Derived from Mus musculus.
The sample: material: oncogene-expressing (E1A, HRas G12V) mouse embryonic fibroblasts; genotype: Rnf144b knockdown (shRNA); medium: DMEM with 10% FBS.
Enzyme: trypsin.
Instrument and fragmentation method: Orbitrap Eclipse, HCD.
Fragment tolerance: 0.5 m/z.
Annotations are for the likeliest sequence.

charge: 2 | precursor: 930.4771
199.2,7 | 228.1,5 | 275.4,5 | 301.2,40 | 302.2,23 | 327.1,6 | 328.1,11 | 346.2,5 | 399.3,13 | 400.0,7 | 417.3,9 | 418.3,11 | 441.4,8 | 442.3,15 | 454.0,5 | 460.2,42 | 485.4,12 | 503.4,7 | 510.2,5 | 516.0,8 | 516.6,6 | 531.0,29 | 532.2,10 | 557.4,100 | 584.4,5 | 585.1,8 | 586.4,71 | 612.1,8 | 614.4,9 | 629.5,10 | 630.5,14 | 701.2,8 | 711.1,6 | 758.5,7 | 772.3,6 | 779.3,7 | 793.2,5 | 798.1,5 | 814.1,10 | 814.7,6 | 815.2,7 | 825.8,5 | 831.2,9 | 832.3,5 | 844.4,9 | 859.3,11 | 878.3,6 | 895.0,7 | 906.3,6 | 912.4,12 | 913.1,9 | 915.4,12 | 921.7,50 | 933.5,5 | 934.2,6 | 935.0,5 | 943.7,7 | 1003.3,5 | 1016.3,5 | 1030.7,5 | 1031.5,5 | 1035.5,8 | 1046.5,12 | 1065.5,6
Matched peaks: y5 at 586.4; y8 at 943.7; y9 at 1030.7; y9 2+ at 516.0; b2 at 199.2; b4 at 442.3; b5 at 557.4; b6 at 614.4; b10 at 1046.5; p-H2O 2+ at 921.7
Sequence: VVSRN[Deamidated]GESSELDLQGIR
Chance of being right: 0.95
Close rivals: -
Molecular formula: C76H130N24O30
Precursor error: +0.6 ppm
Intensity explained: 36%
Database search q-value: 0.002
Protein match: Protein canopy homolog 2 (Cnpy2, Q9QXT0)
Organism: Mus musculus